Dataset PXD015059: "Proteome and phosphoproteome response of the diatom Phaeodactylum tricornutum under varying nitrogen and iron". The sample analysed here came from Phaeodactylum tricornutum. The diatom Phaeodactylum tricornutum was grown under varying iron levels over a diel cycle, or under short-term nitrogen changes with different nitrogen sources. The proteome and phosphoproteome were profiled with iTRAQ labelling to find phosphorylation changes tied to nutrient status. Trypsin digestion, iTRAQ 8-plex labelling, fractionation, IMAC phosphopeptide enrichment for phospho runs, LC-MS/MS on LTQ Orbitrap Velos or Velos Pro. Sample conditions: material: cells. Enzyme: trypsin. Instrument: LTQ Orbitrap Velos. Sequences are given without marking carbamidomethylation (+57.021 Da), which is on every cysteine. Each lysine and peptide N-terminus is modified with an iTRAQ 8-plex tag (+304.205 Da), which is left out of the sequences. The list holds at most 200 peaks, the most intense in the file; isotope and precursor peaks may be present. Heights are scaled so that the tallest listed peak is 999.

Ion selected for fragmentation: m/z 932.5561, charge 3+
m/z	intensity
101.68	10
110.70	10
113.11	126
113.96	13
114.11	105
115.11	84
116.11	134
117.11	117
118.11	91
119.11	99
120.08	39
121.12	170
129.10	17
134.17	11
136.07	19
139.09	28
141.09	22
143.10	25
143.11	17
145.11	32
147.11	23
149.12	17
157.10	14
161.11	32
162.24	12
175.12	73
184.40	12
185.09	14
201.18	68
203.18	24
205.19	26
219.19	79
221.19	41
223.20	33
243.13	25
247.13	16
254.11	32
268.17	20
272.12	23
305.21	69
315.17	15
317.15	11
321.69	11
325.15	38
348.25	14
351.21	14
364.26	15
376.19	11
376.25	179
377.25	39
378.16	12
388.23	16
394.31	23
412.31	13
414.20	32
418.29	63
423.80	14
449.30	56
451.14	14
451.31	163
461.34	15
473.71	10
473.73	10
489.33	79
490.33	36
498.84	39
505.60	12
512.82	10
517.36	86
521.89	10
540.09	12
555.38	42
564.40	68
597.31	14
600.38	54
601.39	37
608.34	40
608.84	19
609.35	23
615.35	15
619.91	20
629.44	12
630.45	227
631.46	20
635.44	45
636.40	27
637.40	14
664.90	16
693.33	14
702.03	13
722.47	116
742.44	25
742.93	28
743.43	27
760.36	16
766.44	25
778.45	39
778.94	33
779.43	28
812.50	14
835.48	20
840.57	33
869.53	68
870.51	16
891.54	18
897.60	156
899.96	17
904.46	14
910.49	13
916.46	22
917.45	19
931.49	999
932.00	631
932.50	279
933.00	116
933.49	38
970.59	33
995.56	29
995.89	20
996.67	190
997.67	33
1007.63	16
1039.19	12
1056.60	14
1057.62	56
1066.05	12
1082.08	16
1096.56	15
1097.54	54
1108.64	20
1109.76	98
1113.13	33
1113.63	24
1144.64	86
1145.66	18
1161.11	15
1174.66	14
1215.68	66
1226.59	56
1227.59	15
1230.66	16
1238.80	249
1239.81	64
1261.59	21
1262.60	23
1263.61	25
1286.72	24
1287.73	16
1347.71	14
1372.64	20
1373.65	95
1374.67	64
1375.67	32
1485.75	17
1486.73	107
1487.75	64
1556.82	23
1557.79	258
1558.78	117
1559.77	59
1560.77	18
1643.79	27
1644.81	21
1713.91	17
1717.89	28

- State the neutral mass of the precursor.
  Applying (m/z − 1.00728) × 3 yields 2794.646 Da.

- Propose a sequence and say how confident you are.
  IVLPLGVIEPSSAASSTFSALK
Match probability: 0.99
Next best: n/a

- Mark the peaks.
  113.11 reporter, 114.11 reporter, 115.11 reporter, 116.11 reporter, 117.11 reporter, 118.11 reporter, 119.11 reporter, 121.12 reporter, 129.10 int GV-CO, 157.10 int GV, 185.09 int PS, 243.13 int IE, 254.11 int PSS-H2O, 268.17 int PLG, 272.12 int PSS, 305.21 tag ion, 414.20 int PSSAA, 418.29 b1+, 451.31 y1+, 517.36 b2+, 564.40 y2+, 608.34 y9++, 608.84 y9++ isotope, 609.35 int PLGVIE, 630.45 b3+, 635.44 y3+, 722.47 y4+, 779.43 y13++, 840.57 b5+, 869.53 y5+, 897.60 b6+, 970.59 y6+, 996.67 b7+, 997.67 b7+ isotope, 1057.62 y7+, 1109.76 b8+, 1144.64 y8+, 1215.68 y9+, 1238.80 b9+, 1239.81 b9+ isotope, 1286.72 y10+, 1287.73 y10+ isotope

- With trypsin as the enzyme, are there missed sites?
  There are none.

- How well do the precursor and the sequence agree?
  The error is +5.7 ppm relative to the theoretical m/z of 932.5508.

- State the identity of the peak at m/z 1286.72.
  The peak at m/z 1286.72 is the ion y10+, which here means the last 10 residues (AASSTFSALK), charge 1+.

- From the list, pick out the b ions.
  b1, b2, b3, b5, b6, b7, b8 and b9.